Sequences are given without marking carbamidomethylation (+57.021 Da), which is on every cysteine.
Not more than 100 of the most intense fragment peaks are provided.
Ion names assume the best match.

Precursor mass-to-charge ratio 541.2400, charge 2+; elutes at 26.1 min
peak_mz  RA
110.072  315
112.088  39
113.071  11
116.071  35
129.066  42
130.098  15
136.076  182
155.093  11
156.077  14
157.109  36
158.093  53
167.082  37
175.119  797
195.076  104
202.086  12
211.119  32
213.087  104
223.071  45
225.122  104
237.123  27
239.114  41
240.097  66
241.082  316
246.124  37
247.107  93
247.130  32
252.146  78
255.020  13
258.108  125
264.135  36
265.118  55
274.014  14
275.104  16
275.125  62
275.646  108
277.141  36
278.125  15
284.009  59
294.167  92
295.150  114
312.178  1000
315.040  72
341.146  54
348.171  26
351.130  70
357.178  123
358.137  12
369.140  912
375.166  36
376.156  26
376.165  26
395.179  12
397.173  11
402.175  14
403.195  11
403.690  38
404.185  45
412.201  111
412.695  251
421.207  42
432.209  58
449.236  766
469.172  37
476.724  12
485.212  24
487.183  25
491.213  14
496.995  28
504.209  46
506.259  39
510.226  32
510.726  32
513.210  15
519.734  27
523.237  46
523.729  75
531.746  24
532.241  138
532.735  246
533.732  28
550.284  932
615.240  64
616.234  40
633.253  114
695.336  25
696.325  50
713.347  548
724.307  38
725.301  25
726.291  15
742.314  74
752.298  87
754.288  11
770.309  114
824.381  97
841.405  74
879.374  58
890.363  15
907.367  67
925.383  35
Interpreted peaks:
m/z 175.119: y1
m/z 312.178: y2
m/z 449.236: y3
m/z 550.284: y4
m/z 275.646: y4 2+
m/z 713.347: y5
m/z 357.178: y5 2+
m/z 841.405: y6
m/z 421.207: y6 2+
m/z 241.082: b2
m/z 369.140: b3
m/z 633.253: b5
m/z 770.309: b6
m/z 907.367: b7
m/z 157.109: y1-H2O
m/z 158.093: y1-NH3
m/z 294.167: y2-H2O
m/z 295.150: y2-NH3
m/z 432.209: y3-NH3
m/z 695.336: y5-H2O
m/z 696.325: y5-NH3
m/z 348.171: y5-H2O 2+
m/z 824.381: y6-NH3
m/z 412.201: y6-H2O 2+
m/z 412.695: y6-NH3 2+
m/z 476.724: y7-H2O 2+
m/z 223.071: b2-H2O
m/z 351.130: b3-H2O
m/z 615.240: b5-H2O
m/z 752.298: b6-H2O
m/z 213.087: a2
m/z 341.146: a3
m/z 742.314: a6
m/z 879.374: a7
m/z 532.241: precursor-H2O 2+
m/z 532.735: precursor-NH3 2+
m/z 211.119: int. TH-CO
m/z 237.123: int. YT-CO
m/z 239.114: int. TH
m/z 240.097: int. EQ-H2O
m/z 247.107: int. YT-H2O
m/z 247.130: int. HH-CO
m/z 258.108: int. EQ
m/z 265.118: int. YT
m/z 275.125: int. HH
m/z 402.175: int. YTH
m/z 110.072: imm. H
m/z 112.088: imm. R-NH3
m/z 136.076: imm. Y
Hits:
  [Gln->pyro-Glu]-QEQYTHHR (highly likely, 90%)
Error: -7.6 ppm
Species: Homo sapiens
Precursor neutral mass: 1080.465 Da

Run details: Sample origin: Homo sapiens. Dissociation method: HCD.